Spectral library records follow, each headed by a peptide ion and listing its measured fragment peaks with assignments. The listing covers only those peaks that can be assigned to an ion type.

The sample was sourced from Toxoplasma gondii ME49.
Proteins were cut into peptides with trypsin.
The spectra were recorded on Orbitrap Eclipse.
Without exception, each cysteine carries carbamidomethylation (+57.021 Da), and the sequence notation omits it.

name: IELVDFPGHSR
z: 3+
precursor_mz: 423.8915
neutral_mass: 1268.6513
| 553.284 | 10000 | y5
| 215.139 | 6230 | a2
| 815.378 | 6104 | y7
| 700.352 | 5459 | y6
| 243.134 | 4028 | b2
| 185.165 | 3218 | int(LV-28)
| 277.146 | 2969 | y5(2+)
| 120.081 | 2661 | imm. F
| 456.232 | 2474 | y4
| 914.444 | 2124 | y8
| 175.119 | 1379 | y1
| 328.186 | 1333 | int(LVD)
| 213.160 | 1005 | int(LV)
| 215.102 | 983 | int(VD)
| 110.071 | 931 | imm. H
| 350.680 | 844 | y6(2+)
| 536.258 | 688 | y5-17
| 262.151 | 684 | y2
| 399.208 | 554 | y3
| 102.055 | 444 | imm. E
| 682.340 | 418 | y6-18
| 798.346 | 413 | y7-17
| 225.124 | 401 | b2-18
| 439.210 | 376 | int(FPGH)
| 200.109 | 357 | y3(2+)
| 292.141 | 356 | int(PGH)
| 382.180 | 341 | y3-17
| 683.319 | 307 | y6-17
| 187.107 | 288 | int(VD-28)
//
Conf.: high, 99%

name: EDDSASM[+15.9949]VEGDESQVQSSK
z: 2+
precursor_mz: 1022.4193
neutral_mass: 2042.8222
| 1193.530 | 10000 | y11
| 1064.487 | 9509 | y10
| 1292.600 | 6104 | y12
| 1526.670 | 4007 | y14
| 449.237 | 3401 | y4
| 321.178 | 2931 | y3
| 1462.667 | 2890 | y14-64
| 548.306 | 2344 | y5
| 763.395 | 2307 | y7
| 1175.519 | 2020 | y11-18
| 1439.634 | 2009 | y13
| 892.438 | 1929 | y8
| 429.127 | 1816 | b4-18
| 1375.634 | 1413 | y13-64
| 431.230 | 1381 | y4-18
| 500.163 | 1277 | b5-18
| 432.211 | 1272 | y4-17
| 234.145 | 1226 | y2
| 1007.471 | 1188 | y9
| 734.233 | 1134 | b7-18
| 518.175 | 1122 | b5
| 676.364 | 1108 | y6
| 342.094 | 1107 | b3-18
| 235.076 | 1008 | int(SM[+15.9949])
| 587.196 | 988 | b6-18
| 752.244 | 961 | b7
| 990.433 | 865 | y9-17
| 833.303 | 863 | b8-18
| 447.134 | 746 | b4
| 787.314 | 745 | b8-64
| 851.313 | 708 | b8
| 1597.694 | 699 | y15
| 334.146 | 661 | int(SM[+15.9949]V)
//
Conf.: high, 99%

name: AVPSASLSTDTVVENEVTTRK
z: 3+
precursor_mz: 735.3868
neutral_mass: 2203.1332
| 976.506 | 10000 | y8
| 1075.575 | 8994 | y9
| 1018.024 | 7124 | y19(2+) M+1
| 790.403 | 6707 | y14(2+) M+1
| 847.463 | 6275 | y7
| 789.906 | 5625 | y14(2+)
| 143.118 | 5420 | a2
| 959.477 | 5301 | y8-17
| 925.475 | 4837 | y17(2+)
| 604.380 | 4135 | y5
| 1017.518 | 3882 | y19(2+)
| 505.310 | 3866 | y4
| 968.994 | 3491 | y18(2+)
| 325.150 | 3373 | int(VEN-18)
| 889.960 | 3354 | y16(2+)
| 846.456 | 3160 | y15(2+)
| 678.685 | 3069 | y19(3+)
| 343.161 | 2827 | int(VEN)
| 171.112 | 2761 | b2
| 1275.679 | 2729 | y11
//
Conf.: high, 99%